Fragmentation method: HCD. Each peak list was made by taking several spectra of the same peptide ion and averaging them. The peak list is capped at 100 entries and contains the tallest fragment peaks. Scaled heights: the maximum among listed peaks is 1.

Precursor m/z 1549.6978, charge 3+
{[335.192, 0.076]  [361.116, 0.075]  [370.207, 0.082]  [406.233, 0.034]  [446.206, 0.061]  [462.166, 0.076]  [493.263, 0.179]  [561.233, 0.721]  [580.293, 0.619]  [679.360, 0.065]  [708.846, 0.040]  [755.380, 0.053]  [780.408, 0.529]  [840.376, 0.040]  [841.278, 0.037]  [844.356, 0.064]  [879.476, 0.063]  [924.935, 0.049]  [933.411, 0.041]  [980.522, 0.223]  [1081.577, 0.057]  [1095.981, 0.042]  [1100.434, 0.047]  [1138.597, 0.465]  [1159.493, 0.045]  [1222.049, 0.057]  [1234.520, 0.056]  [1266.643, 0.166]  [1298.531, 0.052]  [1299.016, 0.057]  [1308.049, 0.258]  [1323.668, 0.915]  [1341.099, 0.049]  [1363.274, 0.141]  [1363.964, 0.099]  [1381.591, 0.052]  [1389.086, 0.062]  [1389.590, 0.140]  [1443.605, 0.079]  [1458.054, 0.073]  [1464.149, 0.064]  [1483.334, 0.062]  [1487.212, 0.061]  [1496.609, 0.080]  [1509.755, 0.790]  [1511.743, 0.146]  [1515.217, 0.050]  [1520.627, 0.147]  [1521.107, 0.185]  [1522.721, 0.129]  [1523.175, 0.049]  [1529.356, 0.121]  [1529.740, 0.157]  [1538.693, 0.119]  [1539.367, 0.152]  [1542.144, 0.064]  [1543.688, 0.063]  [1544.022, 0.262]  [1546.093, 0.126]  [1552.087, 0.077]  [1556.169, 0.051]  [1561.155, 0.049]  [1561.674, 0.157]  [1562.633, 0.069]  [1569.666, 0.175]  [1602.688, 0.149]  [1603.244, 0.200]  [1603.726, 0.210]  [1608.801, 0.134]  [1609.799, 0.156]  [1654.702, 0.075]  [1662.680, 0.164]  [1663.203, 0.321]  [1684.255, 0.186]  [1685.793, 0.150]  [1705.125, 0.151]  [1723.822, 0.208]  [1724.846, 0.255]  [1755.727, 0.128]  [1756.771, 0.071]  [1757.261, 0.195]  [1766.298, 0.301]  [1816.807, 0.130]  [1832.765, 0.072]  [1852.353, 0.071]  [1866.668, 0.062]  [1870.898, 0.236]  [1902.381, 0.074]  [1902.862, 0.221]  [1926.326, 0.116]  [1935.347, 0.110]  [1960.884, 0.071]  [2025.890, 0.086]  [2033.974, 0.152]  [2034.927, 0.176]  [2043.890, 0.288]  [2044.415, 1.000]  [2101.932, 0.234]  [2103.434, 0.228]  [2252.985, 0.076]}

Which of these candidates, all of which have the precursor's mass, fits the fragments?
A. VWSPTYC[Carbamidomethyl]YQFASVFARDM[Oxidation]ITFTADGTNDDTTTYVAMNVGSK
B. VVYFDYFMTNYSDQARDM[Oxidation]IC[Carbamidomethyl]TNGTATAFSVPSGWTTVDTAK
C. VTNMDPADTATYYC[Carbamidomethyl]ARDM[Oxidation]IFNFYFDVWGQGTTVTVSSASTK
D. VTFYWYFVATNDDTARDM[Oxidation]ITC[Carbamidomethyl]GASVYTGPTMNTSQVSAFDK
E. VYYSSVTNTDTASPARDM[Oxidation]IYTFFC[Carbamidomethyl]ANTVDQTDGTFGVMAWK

Candidate C: VTNMDPADTATYYC[Carbamidomethyl]ARDM[Oxidation]IFNFYFDVWGQGTTVTVSSASTK. The matched b and y ions number 1 for A, 3 for B, 30 for C, 1 for D and 3 for E.

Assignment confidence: secure
Annotated peaks: 335.192 (y(3) +STK); 406.233 (y(4) +A); 493.263 (y(5) +S); 580.293 (y(6) +S); 679.360 (y(7) +V); 780.408 (y(8) +T); 879.476 (y(9) +V); 980.522 (y(10) +T); 1081.577 (y(11) +T); 1138.597 (y(12) +G); 1266.643 (y(13) +Q); 1323.668 (y(14) +G); 1509.755 (y(15) +W); 755.380 (y(15)^2+); 1608.801 (y(16) +V); 1723.822 (y(17) +D); 1870.898 (y(18) +F); 2033.974 (y(19) +Y); 1487.212 (y(26)^2+); 1522.721 (y(27)^2+ +A); 1684.255 (y(29)^2+ +YC[Carbamidomethyl]); 1902.381 (y(33)^2+); 2043.890 (y(36)^2+ +PAD); 446.206 (b(4)); 561.233 (b(5) +D); 844.356 (b(8) +PAD); 1443.605 (b(13)); 1389.086 (b(23)^2+); 1569.666 (b(26)^2+ +FDV); 1662.680 (b(27)^2+ +W); 1756.771 (y(30)-H2O^2+); 1757.261 (y(30)-NH3^2+); 2034.927 (y(36)-H2O^2+); 1100.434 (b(11)-NH3); 1298.531 (b(22)-H2O^2+); 1561.155 (b(26)-NH3^2+); 2025.890 (b(35)-NH3^2+); 1543.688 (prec-H2O^3+); 1544.022 (prec-NH3^3+); 361.116 (internal NMD); 462.166 (internal TNMD); 1299.016 (b(22)-H2O^2+ 13C); 1389.590 (b(23)^2+ 13C); 1561.674 (b(26)-NH3^2+ 13C); 1609.799 (y(16) 13C); 1663.203 (b(27)^2+ 13C); 1724.846 (y(17) 13C); 1902.862 (y(33)^2+ 13C); 2044.415 (y(36)^2+ 13C)